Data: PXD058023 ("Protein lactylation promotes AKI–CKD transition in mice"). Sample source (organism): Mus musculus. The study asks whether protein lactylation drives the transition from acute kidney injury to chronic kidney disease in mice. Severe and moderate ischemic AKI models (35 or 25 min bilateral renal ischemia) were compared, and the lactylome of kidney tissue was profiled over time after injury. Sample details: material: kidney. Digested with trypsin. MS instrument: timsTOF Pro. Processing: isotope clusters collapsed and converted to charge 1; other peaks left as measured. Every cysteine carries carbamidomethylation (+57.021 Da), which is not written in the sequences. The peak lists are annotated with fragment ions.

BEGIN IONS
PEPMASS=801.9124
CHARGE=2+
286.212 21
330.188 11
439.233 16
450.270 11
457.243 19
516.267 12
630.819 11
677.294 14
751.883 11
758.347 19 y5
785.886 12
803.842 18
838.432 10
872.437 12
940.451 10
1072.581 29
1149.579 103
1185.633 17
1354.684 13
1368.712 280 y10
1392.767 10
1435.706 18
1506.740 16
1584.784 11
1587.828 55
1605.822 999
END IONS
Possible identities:
* AYPSVK(hib)LYQYER, probability 25%
* something else, probability 75%
Observed mass: 1601.810 Da